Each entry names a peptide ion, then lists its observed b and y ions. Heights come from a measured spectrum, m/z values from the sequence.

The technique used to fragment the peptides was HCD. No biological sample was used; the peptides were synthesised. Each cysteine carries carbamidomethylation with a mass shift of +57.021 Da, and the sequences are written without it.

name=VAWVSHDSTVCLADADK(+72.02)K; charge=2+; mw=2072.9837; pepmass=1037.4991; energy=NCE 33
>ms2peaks
m/z:147.11 | intensity:130 | ann:y1
m/z:171.11 | intensity:83 | ann:b2
m/z:347.23 | intensity:1000 | ann:y2
m/z:357.19 | intensity:481 | ann:b3
m/z:456.26 | intensity:129 | ann:b4
m/z:462.26 | intensity:209 | ann:y3
m/z:533.29 | intensity:339 | ann:y4
m/z:543.29 | intensity:59 | ann:b5
m/z:648.32 | intensity:256 | ann:y5
m/z:719.36 | intensity:222 | ann:y6
m/z:795.38 | intensity:192 | ann:b7
m/z:832.44 | intensity:145 | ann:y7
m/z:882.41 | intensity:43 | ann:b8
m/z:983.46 | intensity:72 | ann:b9
m/z:1082.53 | intensity:105 | ann:b10

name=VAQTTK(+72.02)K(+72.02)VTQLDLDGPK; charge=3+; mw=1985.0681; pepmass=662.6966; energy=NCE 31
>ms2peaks
m/z:147.11 | intensity:95 | ann:y1
m/z:171.11 | intensity:411 | ann:b2
m/z:244.17 | intensity:65 | ann:y2
m/z:265.15 | intensity:7 | ann:y5 2+
m/z:299.17 | intensity:158 | ann:b3
m/z:301.19 | intensity:684 | ann:y3
m/z:322.67 | intensity:2 | ann:y6 2+
m/z:400.22 | intensity:125 | ann:b4
m/z:416.21 | intensity:153 | ann:y4
m/z:443.24 | intensity:16 | ann:y8 2+
m/z:451.25 | intensity:102 | ann:b7 2+
m/z:493.76 | intensity:68 | ann:y9 2+
m/z:501.27 | intensity:122 | ann:b5
m/z:529.30 | intensity:226 | ann:y5
m/z:543.30 | intensity:43 | ann:y10 2+
m/z:643.35 | intensity:41 | ann:y11 2+
m/z:644.33 | intensity:664 | ann:y6
m/z:701.38 | intensity:181 | ann:b6
m/z:729.40 | intensity:36 | ann:b12 2+
m/z:743.41 | intensity:14 | ann:y12 2+
m/z:757.41 | intensity:591 | ann:y7
m/z:793.94 | intensity:4 | ann:y13 2+
m/z:844.46 | intensity:2 | ann:y14 2+
m/z:885.47 | intensity:370 | ann:y8
m/z:901.50 | intensity:231 | ann:b7
m/z:920.49 | intensity:13 | ann:b16 2+
m/z:986.52 | intensity:1000 | ann:y9
m/z:1000.57 | intensity:72 | ann:b8
m/z:1085.58 | intensity:216 | ann:y10
m/z:1101.61 | intensity:4 | ann:b9
m/z:1229.67 | intensity:5 | ann:b10
m/z:1285.70 | intensity:109 | ann:y11
m/z:1457.78 | intensity:6 | ann:b12
m/z:1687.91 | intensity:5 | ann:y14

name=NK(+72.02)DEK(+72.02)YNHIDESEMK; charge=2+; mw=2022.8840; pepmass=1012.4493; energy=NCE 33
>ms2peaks
m/z:147.11 | intensity:291 | ann:y1
m/z:278.15 | intensity:520 | ann:y2
m/z:315.17 | intensity:1000 | ann:b2
m/z:407.20 | intensity:102 | ann:y3
m/z:430.19 | intensity:280 | ann:b3
m/z:494.23 | intensity:349 | ann:y4
m/z:559.24 | intensity:182 | ann:b4
m/z:623.27 | intensity:329 | ann:y5
m/z:738.30 | intensity:646 | ann:y6
m/z:759.35 | intensity:114 | ann:b5
m/z:797.86 | intensity:108 | ann:y12 2+
m/z:851.38 | intensity:271 | ann:y7
m/z:922.42 | intensity:96 | ann:b6
m/z:988.44 | intensity:536 | ann:y8
m/z:1102.48 | intensity:479 | ann:y9
m/z:1173.52 | intensity:177 | ann:b8
m/z:1265.55 | intensity:348 | ann:y10
m/z:1286.60 | intensity:110 | ann:b9
m/z:1401.63 | intensity:117 | ann:b10
m/z:1465.66 | intensity:177 | ann:y11
m/z:1594.71 | intensity:130 | ann:y12
m/z:1709.73 | intensity:252 | ann:y13
m/z:1746.75 | intensity:118 | ann:b13

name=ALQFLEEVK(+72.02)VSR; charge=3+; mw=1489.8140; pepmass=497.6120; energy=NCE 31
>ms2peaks
m/z:175.12 | intensity:654 | ann:y1
m/z:185.13 | intensity:422 | ann:b2
m/z:262.15 | intensity:474 | ann:y2
m/z:281.17 | intensity:157 | ann:y4 2+
m/z:313.19 | intensity:559 | ann:b3
m/z:330.71 | intensity:36 | ann:y5 2+
m/z:361.22 | intensity:1000 | ann:y3
m/z:395.23 | intensity:29 | ann:y6 2+
m/z:460.26 | intensity:108 | ann:b4
m/z:516.29 | intensity:11 | ann:y8 2+
m/z:561.34 | intensity:879 | ann:y4
m/z:573.34 | intensity:167 | ann:b5
m/z:660.40 | intensity:204 | ann:y5
m/z:702.38 | intensity:49 | ann:b6
m/z:789.45 | intensity:170 | ann:y6
m/z:831.42 | intensity:185 | ann:b7
m/z:918.49 | intensity:172 | ann:y7
m/z:930.49 | intensity:104 | ann:b8
m/z:1031.57 | intensity:164 | ann:y8
m/z:1130.61 | intensity:8 | ann:b9
m/z:1178.64 | intensity:4 | ann:y9

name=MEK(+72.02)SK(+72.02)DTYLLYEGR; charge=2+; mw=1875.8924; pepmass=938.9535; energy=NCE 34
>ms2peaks
m/z:175.12 | intensity:1000 | ann:y1
m/z:232.14 | intensity:242 | ann:y2
m/z:261.09 | intensity:78 | ann:b2
m/z:361.18 | intensity:117 | ann:y3
m/z:461.21 | intensity:343 | ann:b3
m/z:524.25 | intensity:323 | ann:y4
m/z:637.33 | intensity:334 | ann:y5
m/z:750.41 | intensity:160 | ann:y6
m/z:913.48 | intensity:189 | ann:y7
m/z:1014.53 | intensity:439 | ann:y8
m/z:1129.55 | intensity:363 | ann:y9
m/z:1329.67 | intensity:280 | ann:y10
m/z:1416.70 | intensity:639 | ann:y11

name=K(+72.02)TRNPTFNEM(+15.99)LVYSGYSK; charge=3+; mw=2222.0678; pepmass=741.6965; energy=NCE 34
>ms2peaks
m/z:147.11 | intensity:771 | ann:y1
m/z:199.11 | intensity:261 | ann:y3 2+
m/z:234.14 | intensity:439 | ann:y2
m/z:302.17 | intensity:202 | ann:b2
m/z:397.21 | intensity:372 | ann:y3
m/z:454.23 | intensity:1000 | ann:y4
m/z:516.27 | intensity:266 | ann:b8 2+
m/z:532.26 | intensity:386 | ann:y9 2+
m/z:653.80 | intensity:571 | ann:y11 2+
m/z:654.31 | intensity:394 | ann:b10 2+
m/z:1063.51 | intensity:285 | ann:y9
m/z:1306.60 | intensity:615 | ann:y11
m/z:1307.60 | intensity:398 | ann:b10